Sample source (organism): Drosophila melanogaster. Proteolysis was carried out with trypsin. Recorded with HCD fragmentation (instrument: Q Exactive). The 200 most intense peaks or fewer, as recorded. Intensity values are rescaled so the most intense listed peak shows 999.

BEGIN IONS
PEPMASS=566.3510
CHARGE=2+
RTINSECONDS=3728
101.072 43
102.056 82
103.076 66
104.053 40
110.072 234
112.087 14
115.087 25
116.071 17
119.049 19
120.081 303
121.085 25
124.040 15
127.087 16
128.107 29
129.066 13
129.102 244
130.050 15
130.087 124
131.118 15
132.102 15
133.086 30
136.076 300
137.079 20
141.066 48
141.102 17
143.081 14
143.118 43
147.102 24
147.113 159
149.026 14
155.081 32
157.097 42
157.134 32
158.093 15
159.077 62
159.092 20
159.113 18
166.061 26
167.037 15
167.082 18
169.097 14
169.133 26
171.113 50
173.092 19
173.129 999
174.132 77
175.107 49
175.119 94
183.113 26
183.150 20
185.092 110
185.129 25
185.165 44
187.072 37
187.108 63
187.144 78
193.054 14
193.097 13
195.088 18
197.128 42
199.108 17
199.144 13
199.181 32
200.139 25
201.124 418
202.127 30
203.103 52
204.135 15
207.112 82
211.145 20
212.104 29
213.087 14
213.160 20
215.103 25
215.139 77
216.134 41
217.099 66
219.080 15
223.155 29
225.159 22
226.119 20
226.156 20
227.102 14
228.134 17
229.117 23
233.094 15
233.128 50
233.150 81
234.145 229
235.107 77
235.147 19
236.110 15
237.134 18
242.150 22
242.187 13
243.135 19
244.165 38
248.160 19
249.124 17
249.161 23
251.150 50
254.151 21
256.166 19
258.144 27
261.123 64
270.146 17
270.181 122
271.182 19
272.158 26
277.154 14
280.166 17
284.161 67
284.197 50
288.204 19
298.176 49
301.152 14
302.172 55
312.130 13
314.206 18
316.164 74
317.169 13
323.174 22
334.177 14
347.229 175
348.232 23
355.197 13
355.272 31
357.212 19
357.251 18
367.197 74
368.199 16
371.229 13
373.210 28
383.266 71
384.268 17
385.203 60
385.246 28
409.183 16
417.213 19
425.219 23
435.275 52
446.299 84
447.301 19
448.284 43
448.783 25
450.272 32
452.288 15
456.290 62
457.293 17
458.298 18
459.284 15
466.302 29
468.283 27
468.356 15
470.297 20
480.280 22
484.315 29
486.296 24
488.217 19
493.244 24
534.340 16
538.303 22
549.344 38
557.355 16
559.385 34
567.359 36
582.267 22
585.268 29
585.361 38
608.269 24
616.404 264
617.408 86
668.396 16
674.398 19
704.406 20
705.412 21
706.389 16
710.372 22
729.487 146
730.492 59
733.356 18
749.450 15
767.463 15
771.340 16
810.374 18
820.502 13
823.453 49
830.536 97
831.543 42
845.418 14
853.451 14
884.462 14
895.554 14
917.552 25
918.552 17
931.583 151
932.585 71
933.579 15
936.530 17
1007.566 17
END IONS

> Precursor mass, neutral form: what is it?
Result 1130.687 Da; calc: (m/z − 1.00728) × 2.

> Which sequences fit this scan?
SLTTLGLVISK
Probability: 99%
Competing matches: n/a

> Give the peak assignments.
y1: 147.113
y2: 234.145
y3: 347.229
y4: 446.299
y5: 559.385
y6: 616.404
y7: 729.487
y8: 830.536
y9: 931.583
b2: 201.124
b3: 302.172
y1-H2O: 129.102
y1-NH3: 130.087
y2-H2O: 216.134
b2-H2O: 183.113
b3-H2O: 284.161
b7-H2O: 668.396
b8-H2O: 767.463
a2: 173.129
int. LG-CO: 143.118
int. LG: 171.113
int. TT-CO: 175.107
int. TT-H2O: 185.092
int. LV-CO: 185.165
int. LT-CO: 187.144
int. LT-H2O: 197.128
int. TT: 203.103
int. LV: 213.160
int. LT: 215.139
int. TLG-H2O: 254.151
int. GLV: 270.181
int. TLG: 272.158
int. LGL: 284.197
int. TTLG: 373.210
int. LGLV: 383.266
int. TLGL: 385.246
a2 M+1: 174.132
b2 M+1: 202.127
y2 M+1: 235.147
int. GLV M+1: 271.182
y3 M+1: 348.232
int. LGLV M+1: 384.268
y4 M+1: 447.301
y6 M+1: 617.408
y7 M+1: 730.492
y8 M+1: 831.543
y9 M+1: 932.585

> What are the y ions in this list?
y1, y2, y3, y4, y5, y6, y7, y8 and y9.

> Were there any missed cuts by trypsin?
Zero.

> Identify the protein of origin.
Kinesin heavy chain 73, isoform E (Khc-73, A0A0B4KFR5), residues 276 to 286 (other genes whose proteins hold it: 1).

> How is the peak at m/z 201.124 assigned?
The peak at m/z 201.124 is b2: the first 2 residues (SL), charge 1+.